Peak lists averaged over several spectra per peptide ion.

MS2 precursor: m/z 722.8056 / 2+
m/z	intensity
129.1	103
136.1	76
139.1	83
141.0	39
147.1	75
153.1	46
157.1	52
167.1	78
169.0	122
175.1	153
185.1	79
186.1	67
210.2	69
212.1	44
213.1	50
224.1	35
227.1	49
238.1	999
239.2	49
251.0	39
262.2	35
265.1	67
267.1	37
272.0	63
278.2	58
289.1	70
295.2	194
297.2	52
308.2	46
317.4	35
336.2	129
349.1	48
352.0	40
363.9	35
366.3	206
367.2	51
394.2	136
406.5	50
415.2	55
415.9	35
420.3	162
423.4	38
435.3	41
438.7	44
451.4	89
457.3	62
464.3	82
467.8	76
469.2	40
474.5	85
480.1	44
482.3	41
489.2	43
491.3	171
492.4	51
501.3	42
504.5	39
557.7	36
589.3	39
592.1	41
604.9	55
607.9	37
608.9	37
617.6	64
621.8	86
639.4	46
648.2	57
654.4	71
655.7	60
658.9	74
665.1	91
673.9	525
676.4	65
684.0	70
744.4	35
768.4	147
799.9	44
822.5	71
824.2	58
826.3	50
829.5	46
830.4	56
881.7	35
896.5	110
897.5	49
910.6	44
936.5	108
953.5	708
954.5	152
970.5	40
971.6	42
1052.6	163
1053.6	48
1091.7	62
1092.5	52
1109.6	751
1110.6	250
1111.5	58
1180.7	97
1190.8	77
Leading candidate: S[+79.9663]PAGVGQNYAMNR - confident, 99%
Formula: C56H90N19O22PS | Calculated monoisotopic mass: 1443.5966 Da | Intensity explained: 56% | Cleavages seen: 10 of 12 | Residues whose order the peaks leave open: S1-P2, M11-N12
Interpreted peaks: b3-H3PO4 (238.1); y10 (1109.6); y8 (953.5); p-H3PO4++ (673.9); y10 iso1 (1110.6); b4-H3PO4 (295.2); y4 (491.3); y9 (1052.6); y3 (420.3); y1 (175.1); y6 (768.4); b5-H3PO4 (394.2); b3 (336.2); y7 (896.5); b9-H2O or y8-NH3 (936.5); y11 (1180.7); b6-H3PO4 (451.4); a5 (464.3); b2-H3PO4 (167.1); imm. Y (136.1); y5 (654.4); b2 (265.1); y7 iso1 (897.5); y9 iso1 (1053.6); a3 (308.2)

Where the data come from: The sample was taken from Zea mays. Fragmentation mode: HCD. Low-resolution MS/MS; allow 0.5 m/z on fragment masses.